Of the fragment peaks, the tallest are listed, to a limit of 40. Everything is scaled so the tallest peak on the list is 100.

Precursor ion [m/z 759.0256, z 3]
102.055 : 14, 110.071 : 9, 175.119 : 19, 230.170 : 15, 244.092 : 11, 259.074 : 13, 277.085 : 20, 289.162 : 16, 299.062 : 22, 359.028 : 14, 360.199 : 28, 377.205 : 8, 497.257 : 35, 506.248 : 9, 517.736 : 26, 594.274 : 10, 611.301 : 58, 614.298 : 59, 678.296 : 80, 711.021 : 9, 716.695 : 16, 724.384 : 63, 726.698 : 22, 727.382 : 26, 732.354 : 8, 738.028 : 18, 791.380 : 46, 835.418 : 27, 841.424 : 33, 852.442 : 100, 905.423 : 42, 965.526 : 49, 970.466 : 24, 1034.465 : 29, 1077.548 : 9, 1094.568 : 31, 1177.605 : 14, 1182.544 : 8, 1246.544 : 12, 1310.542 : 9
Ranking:
* [TMT6plex]-M[Oxidation]EGDLNEM[Oxidation]EIQLNHANR, 99%
Formula: C89[13C]4H152N27[15N]O34S2
Theoretical neutral mass: 2274.0572 Da
Share of listed intensity explained: 87%
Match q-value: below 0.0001
Order not shown by the fragments: G3-D4
Ion assignments: 175.119 (y1) | 289.162 (y2) | 360.199 (y3) | 497.257 (y4) | 611.301 (y5) | 724.384 (y6) | 852.442 (y7) | 965.526 (y8) | 1094.568 (y9) | 377.205 (b1) | 506.248 (b2) | 678.296 (b4) | 791.380 (b5) | 905.423 (b6) | 1034.465 (b7) | 1310.542 (b9) | 594.274 (y5-NH3) | 835.418 (y7-NH3) | 1077.548 (y9-NH3) | 1177.605 (y10-CH4SO) | 614.298 (b4-CH4SO) | 727.382 (b5-CH4SO) | 841.424 (b6-CH4SO) | 970.466 (b7-CH4SO) | 1246.544 (b9-CH4SO) | 244.092 (int NE) | 259.074 (int EM[Oxidation]-H2O) | 277.085 (int EM[Oxidation]) | 102.055 (immonium E) | 110.071 (immonium H) | 230.170 (intact tag)

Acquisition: Sample from Mus musculus. The sample: strain: C57BL/6J; material: quadriceps muscle; extract: TiO2 phosphopeptide enrichment (acetyl-lysine flow-through); sex: female; mixed groups: young, aged, aged + Corylin, pooled reference. Digestion of the proteins employed trypsin. Data acquired on Orbitrap Fusion Lumos.